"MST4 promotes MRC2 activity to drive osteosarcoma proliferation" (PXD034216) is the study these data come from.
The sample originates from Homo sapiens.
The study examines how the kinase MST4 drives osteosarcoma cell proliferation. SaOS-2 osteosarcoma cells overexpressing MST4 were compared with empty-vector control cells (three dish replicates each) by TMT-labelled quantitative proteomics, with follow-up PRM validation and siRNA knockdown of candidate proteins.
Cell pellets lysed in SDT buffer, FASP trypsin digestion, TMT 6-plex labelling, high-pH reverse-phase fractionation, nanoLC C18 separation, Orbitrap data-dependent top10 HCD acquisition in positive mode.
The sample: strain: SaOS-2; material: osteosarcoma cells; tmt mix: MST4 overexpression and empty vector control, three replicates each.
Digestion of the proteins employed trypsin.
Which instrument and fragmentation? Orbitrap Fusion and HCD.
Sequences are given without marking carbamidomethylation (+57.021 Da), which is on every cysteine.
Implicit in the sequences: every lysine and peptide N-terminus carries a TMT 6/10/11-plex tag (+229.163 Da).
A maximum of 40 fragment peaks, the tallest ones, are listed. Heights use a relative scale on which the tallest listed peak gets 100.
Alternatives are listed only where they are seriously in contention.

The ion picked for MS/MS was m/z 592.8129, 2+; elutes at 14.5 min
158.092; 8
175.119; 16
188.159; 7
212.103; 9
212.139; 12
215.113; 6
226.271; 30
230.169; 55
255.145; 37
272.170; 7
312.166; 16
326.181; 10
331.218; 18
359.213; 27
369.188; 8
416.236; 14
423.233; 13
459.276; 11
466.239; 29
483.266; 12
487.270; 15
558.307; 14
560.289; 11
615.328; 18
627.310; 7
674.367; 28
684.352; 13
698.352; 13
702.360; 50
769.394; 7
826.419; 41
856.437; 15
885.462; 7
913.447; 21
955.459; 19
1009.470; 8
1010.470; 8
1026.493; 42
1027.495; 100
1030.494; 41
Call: EGAAGSPGGPR, 99%
Modified residues: only the fixed ones
Calculated mass: 1183.6148 Da
Source protein: Smoothelin (SMTN, P53814)
Residues: 774-784
Taxon: Homo sapiens
Precursor neutral mass: 1183.611 Da
Annotation:
230.169 cleaved tag
702.360 b6
826.419 y10
255.145 y2-NH3
466.239 y5-NH3
674.367 a6
359.213 b1
913.447 b9
615.328 b5
331.218 a1
312.166 y3-NH3
175.119 y1
487.270 b3
856.437 b8
558.307 b4
416.236 b2
698.352 y8
684.352 b6-H2O
483.266 y5
459.276 a3
212.103 internal PGG
158.092 y1-NH3
369.188 y4-NH3
769.394 y9
885.462 a9
272.170 y2
627.310 y7